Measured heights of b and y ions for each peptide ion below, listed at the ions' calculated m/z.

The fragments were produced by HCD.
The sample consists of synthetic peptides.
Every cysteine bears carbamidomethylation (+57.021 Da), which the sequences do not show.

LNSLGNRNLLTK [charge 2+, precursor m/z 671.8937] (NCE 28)
147.113	41	y1
228.134	31	b2
248.160	100	y2
315.166	24	b3
361.245	22	y3
428.250	3	b4
435.233	12	b8++
458.272	2	y8++
474.329	5	y4
485.272	2	b5
491.775	21	b9++
514.814	11	y9++
548.317	8	b10++
558.330	41	y10++
588.372	3	y5
598.841	15	b11++
615.352	39	y11++
744.473	5	y6
755.416	8	b7
858.516	5	y7
869.459	14	b8
915.537	33	y8
982.543	37	b9
1028.621	12	y9
1095.627	81	b10
1115.653	26	y10
1196.675	34	b11
1229.696	2	y11

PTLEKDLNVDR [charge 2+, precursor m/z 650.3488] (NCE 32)
175.119	52	y1
199.108	49	b2
290.146	7	y2
312.192	18	b3
389.214	8	y3
430.235	23	y7++
441.234	27	b4
494.757	15	y8++
503.257	19	y4
551.299	47	y9++
569.329	8	b5
601.822	73	y10++
616.341	70	y5
684.356	9	b6
731.368	100	y6
797.440	4	b7
859.463	92	y7
911.483	2	b8
988.506	92	y8
1010.552	3	b9
1101.590	65	y9
1125.579	8	b10
1202.638	28	y10

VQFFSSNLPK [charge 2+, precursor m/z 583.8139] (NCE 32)
147.113	4	y1
228.134	72	b2
244.166	39	y2
357.250	8	y3
375.203	11	b3
396.716	3	y7++
471.293	4	y4
522.271	1	b4
558.325	9	y5
645.357	31	y6
696.335	14	b6
792.425	39	y7
923.462	2	b8
939.493	100	y8
1067.552	3	y9

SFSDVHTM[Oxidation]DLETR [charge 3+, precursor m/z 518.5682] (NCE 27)
175.119	1	y1
235.108	12	b2
276.167	7	y2
322.140	1	b3
405.209	2	y3
437.167	1	b4
441.205	1	y7++
509.735	12	y8++
518.293	12	y4
559.269	16	y9++
616.782	6	y10++
633.320	2	y5
660.298	100	y11++
733.833	5	y12++
780.356	2	y6
881.403	6	y7
1018.462	1	y8

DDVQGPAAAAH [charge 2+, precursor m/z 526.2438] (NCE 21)
156.077	3	y1
227.114	3	y2
231.061	13	b2
269.143	1	y6++
298.151	8	y3
330.130	39	b3
361.683	18	y8++
369.188	4	y4
411.217	23	y9++
440.225	1	y5
458.188	19	b4
468.730	1	y10++
515.210	14	b5
537.278	31	y6
594.299	100	y7
683.299	1	b7
722.358	34	y8
754.337	2	b8
821.426	3	y9
825.374	1	b9
896.411	1	b10

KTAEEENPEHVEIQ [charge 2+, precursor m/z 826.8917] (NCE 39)
147.076	100	y1
230.150	8	b2
260.160	16	y2
301.187	5	b3
401.682	4	b7++
430.230	6	b4
559.272	5	b5
583.260	40	b10++
625.330	9	y5
632.794	5	b11++
688.315	12	b6
697.315	8	b12++
802.358	32	b7
899.411	5	b8
1028.453	53	b9
1165.512	6	b10

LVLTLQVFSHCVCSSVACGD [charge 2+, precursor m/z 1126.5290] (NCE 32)
134.045	7	y1
213.160	65	b2
326.244	17	b3
351.097	100	y3
422.134	42	y4
427.292	19	b4
521.202	7	y5
540.376	7	b5
608.234	8	y6
668.434	10	b6
695.266	7	y7
767.503	14	b7
855.297	9	y8
1114.396	7	y10
1138.662	9	b10
1251.455	12	y11
1298.693	29	b11
1338.487	8	y12
1397.761	31	b12
1485.556	15	y13
1557.792	23	b13
1584.624	7	y14
1731.856	7	b15
1830.924	8	b16
1901.961	12	b17

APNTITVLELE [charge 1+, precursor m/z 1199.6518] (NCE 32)
148.060	5	y1
169.097	11	b2
261.145	10	y2
283.140	22	b3
384.188	100	b4
497.272	54	b5
503.271	5	y4
598.320	49	b6
697.388	37	b7
810.472	20	b8
939.515	18	b9
1052.599	3	b10